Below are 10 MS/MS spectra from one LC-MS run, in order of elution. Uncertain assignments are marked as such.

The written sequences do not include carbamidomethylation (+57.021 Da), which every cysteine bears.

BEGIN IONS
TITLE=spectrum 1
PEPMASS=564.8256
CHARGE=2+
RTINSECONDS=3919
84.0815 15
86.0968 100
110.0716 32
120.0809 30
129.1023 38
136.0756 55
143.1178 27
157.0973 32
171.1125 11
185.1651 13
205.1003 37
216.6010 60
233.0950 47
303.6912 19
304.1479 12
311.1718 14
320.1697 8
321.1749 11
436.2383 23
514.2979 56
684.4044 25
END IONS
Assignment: TMIVGIPNVGK
Reliability: probable
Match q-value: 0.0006 | Source protein: Ribosome biogenesis GTPase A (ylqF, A0AAX1K581) | Measured neutral mass: 1127.637 Da
Assigned peaks: imm. K-NH3 (84.08), imm. L/I (86.10), y1-H2O (129.10), a2 (205.10), b2 (233.10), int(PNV) (311.17), y5 (514.30), y7 (684.40)

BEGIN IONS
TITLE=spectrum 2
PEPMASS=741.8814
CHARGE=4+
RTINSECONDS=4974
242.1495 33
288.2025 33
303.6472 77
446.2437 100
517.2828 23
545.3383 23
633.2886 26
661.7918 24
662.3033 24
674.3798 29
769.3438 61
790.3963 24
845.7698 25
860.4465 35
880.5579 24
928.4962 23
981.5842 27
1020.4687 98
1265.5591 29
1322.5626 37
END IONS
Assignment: IGYPVIVRPAFTLGGTGGGMCADEKELR
Reliability: probable
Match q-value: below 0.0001 | Source protein: Carbamoyl phosphate synthase large chain (carB, Q8DUP3) | Measured neutral mass: 2963.496 Da
Assigned peaks: y2 (288.20), y4 (545.34), y11++ (633.29), y12++ (661.79), y5 (674.38), y15++ (769.34), y7 (860.45), y8 (1020.47), y11 (1265.56), y12 (1322.56)

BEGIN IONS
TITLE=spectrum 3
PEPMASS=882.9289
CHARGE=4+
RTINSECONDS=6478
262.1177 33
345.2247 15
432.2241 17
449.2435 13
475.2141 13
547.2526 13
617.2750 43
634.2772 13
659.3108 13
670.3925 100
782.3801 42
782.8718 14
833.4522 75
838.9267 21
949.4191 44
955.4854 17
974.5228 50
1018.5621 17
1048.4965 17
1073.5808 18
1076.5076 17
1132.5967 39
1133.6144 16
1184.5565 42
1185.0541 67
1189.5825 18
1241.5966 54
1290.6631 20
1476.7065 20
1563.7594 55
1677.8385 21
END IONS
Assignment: SEVSDVFNAVIDGTDATMLSGESANGKYPVEAVR
Reliability: probable
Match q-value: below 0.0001 | Source protein: Pyruvate kinase (pyk, A0AAX1K3G1) | Measured neutral mass: 3527.686 Da
Assigned peaks: int(FN) (262.12), y3 (345.22), int(VFNA) (432.22), b6 (617.28), y6 (670.39), y15++ (782.38), y7 (833.45), y16++ (838.93), b9 (949.42), y9 (1018.56), b10 (1048.50), y10 (1132.60), y23++ (1184.56), y23++ isotope (1185.05), y12 (1290.66), y14 (1476.71), y15 (1563.76)

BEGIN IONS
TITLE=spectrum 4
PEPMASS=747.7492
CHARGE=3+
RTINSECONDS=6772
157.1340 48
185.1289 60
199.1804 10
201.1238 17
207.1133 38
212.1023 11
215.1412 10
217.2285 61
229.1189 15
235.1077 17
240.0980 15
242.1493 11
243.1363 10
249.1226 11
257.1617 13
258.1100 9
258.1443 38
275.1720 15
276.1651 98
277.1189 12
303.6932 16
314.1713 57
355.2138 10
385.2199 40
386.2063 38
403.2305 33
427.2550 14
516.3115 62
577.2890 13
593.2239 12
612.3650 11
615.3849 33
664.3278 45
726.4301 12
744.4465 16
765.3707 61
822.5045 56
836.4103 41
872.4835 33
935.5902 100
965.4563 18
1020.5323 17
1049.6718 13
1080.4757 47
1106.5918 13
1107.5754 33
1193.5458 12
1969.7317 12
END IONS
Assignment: ALLKDAPLLILDEATSSVDTR
Reliability: probable
Measured neutral mass: 2240.226 Da
Assigned peaks: a2 (157.13), b2 (185.13), int(LD-CO) (201.12), int(LD) (229.12), y2 (276.17), b7++ (355.21), y5 (577.29), b6 (612.37), y6 (664.33), y7 (765.37), b8 (822.50), y8 (836.41), b9 (935.59), y9 (965.46), y19-NH3++ (1020.53), y10 (1080.48), y11 (1193.55)
Looks chimeric with: LAEIFNSEDISFEQVLQQK, 3+, precursor 746.71. Ions: y2 (275.17), b3 (314.17), y3 (403.23), b4 (427.26), y4 (516.31), y7 (872.48)

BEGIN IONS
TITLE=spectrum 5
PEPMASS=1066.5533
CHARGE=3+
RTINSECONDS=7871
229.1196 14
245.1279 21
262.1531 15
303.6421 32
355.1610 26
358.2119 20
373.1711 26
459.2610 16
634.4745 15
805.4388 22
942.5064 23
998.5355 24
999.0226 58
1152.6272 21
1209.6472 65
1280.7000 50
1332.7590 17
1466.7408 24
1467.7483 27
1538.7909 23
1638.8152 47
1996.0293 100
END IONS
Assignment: DLSGVTSTQISLPFITAGEAGPLHLETSLSR
Reliability: probable
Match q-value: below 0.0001 | Source protein: Chaperone protein DnaK (dnaK, O06942) | Measured neutral mass: 3196.638 Da
Assigned peaks: b2 (229.12), y2-NH3 (245.13), y2 (262.15), b4-H2O (355.16), y3-NH3 (358.21), b4 (373.17), int(PFIT) (459.26), y7 (805.44), y8 (942.51), y19++ (998.54), y10 (1152.63), y11 (1209.65), y12 (1280.70), y14 (1466.74), y14 isotope (1467.75), y16 (1638.82), y19 (1996.03)

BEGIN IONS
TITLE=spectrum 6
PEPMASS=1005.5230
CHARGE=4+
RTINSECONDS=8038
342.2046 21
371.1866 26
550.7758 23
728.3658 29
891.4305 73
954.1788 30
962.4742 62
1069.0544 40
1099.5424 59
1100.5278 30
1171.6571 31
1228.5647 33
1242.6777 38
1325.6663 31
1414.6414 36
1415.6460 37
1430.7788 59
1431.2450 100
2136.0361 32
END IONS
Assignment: LEVTSTANQDTPISQGLKPILALDVWEHAYYLNYR
Reliability: uncertain
Measured neutral mass: 4018.063 Da
Assigned peaks: b3 (342.20), y5 (728.37), y6 (891.43), y7 (962.47), y8 (1099.54), y9 (1228.56), y10 (1414.64), y10 isotope (1415.65)

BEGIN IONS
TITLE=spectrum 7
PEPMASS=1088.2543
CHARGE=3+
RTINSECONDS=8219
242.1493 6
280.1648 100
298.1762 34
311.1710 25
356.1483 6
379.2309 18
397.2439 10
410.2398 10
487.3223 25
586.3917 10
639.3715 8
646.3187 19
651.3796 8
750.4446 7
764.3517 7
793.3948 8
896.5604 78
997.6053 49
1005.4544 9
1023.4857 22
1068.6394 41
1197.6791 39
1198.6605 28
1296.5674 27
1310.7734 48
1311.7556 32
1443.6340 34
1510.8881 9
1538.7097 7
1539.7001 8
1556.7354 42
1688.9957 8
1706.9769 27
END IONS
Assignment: VGM(ox)TQIFTESGEFIPVTVIEATPNVVLQVK
Reliability: probable
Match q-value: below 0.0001 | Source protein: Large ribosomal subunit protein uL3 (rplC, Q8DS16) | Measured neutral mass: 3261.741 Da
Assigned peaks: int(QI) (242.15), int(PVT-H2O) (280.16), int(PVT) (298.18), int(PNV) (311.17), int(PVTV) (397.24), int(PNVV) (410.24), y4 (487.32), y5 (586.39), int(PVTVIE) (639.37), b6 (646.32), int(PNVVLQ) (651.38), b7 (793.39), y8 (896.56), y9 (997.61), b9-H2O (1005.45), b9 (1023.49), y10 (1068.64), y11 (1197.68), b12 (1296.57), y12 (1310.77), b13 (1443.63), y14 (1510.89), b14-H2O (1538.71), b14-NH3 (1539.70), b14 (1556.74), y16-H2O (1689.00), y16 (1706.98)

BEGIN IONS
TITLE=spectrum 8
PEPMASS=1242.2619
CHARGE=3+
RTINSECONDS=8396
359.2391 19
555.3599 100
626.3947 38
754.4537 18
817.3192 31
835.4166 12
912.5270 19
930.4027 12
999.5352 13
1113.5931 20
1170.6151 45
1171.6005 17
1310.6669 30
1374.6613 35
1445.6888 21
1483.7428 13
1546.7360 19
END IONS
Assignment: AAEESEEALTEALTGADMVFITAGM(ox)GGGSGTGAAPVIAR
Reliability: probable
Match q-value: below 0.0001 | Source protein: Cell division protein FtsZ (ftsZ, A0AAX1K0U4) | Measured neutral mass: 3723.764 Da
Assigned peaks: y3 (359.24), y5 (555.36), y6 (626.39), y8 (754.45), b8 (817.32), y10 (912.53), b9 (930.40), y13 (1113.59), y14 (1170.62), y16 (1374.66), y18 (1546.74)

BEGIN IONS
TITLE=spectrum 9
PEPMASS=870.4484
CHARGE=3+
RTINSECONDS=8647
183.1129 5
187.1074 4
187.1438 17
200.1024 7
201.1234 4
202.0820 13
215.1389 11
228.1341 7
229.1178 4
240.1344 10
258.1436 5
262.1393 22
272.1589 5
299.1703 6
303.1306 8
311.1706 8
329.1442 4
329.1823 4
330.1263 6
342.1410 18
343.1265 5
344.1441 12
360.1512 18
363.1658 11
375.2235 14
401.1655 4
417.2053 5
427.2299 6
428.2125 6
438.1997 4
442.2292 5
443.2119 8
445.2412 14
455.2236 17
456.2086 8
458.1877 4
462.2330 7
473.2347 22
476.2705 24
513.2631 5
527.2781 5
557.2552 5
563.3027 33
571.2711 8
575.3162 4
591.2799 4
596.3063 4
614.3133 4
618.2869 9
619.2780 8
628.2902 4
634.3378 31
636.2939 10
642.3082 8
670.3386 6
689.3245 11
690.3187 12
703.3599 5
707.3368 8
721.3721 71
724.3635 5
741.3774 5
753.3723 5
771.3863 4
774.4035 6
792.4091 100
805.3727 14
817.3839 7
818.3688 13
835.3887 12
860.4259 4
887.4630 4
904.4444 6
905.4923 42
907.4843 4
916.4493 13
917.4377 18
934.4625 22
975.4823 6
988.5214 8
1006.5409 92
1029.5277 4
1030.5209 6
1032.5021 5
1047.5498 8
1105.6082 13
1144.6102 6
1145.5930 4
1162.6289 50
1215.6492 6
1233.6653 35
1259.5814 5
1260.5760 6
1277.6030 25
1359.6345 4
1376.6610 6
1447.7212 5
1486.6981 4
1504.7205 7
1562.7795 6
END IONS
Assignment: SNTGIYAQVIDDVAGVTLASASTLDK
Reliability: secure
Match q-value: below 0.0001 | Source protein: Large ribosomal subunit protein uL18 (rplR, Q8DS29) | Measured neutral mass: 2608.323 Da
Assigned peaks: int(VT-H2O) (183.11), int(TL-CO) (187.14), int(AQ) (200.10), int(VT) (201.12), b2 (202.08), int(TL) (215.14), int(QV) (228.13), int(ID) (229.12), int(GVT-H2O) (240.13), int(GVT) (258.14), y2 (262.14), int(TGI) (272.16), int(AQV) (299.17), b3 (303.13), int(AGVT) (329.18), int(DDV) (330.13), b4-H2O (342.14), b4-NH3 (343.13), int(IDD) (344.14), b4 (360.15), int(YAQ) (363.17), y3 (375.22), int(DDVA) (401.17), int(VIDD) (443.21), a5 (445.24), b5-H2O (455.22), b5-NH3 (456.21), int(YAQV) (462.23), b5 (473.23), y4 (476.27), y5 (563.30), b6-H2O (618.29), y6 (634.34), b6 (636.29), b7-H2O (689.32), y7-H2O (703.36), b7 (707.34), y7 (721.37), y8-H2O (774.40), y8 (792.41), b8-H2O (817.38), b8-NH3 (818.37), b8 (835.39), y9 (905.49), b9-H2O (916.45), b9-NH3 (917.44), b9 (934.46), y10-H2O (988.52), y10 (1006.54), b10-H2O (1029.53), b10-NH3 (1030.52), b10 (1047.55), y11 (1105.61), y12-H2O (1144.61), y12-NH3 (1145.59), y12 (1162.63), y13-H2O (1215.65), y13 (1233.67), b12-H2O (1259.58), b12-NH3 (1260.58), b12 (1277.60), b13-NH3 (1359.63), b13 (1376.66), b15 (1504.72), y16 (1562.78)

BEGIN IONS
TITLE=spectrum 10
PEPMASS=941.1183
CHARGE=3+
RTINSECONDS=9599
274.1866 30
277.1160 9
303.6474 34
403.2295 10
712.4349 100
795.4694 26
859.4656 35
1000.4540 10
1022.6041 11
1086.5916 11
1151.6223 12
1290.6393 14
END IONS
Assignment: EATGNDALEVFEQAMENIM(ox)PVLEVR
Reliability: probable
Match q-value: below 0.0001 | Source protein: Small ribosomal subunit protein uS7 (rpsG, Q8DVV5) | Measured neutral mass: 2820.333 Da
Assigned peaks: y2 (274.19), int(FE) (277.12), y3 (403.23), y6 (712.43), y7-CH4SO (795.47), y7 (859.47), b10 (1000.45), y9 (1086.59)

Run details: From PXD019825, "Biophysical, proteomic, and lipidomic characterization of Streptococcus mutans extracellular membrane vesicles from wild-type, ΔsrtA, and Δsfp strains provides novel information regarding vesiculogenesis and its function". Species: Streptococcus mutans serotype C. Experimental condition: material: cytoplasmic membrane; medium: Terleckyj defined medium; genotype: sfp deletion. Protease: trypsin. The spectra were recorded on Q Exactive HF.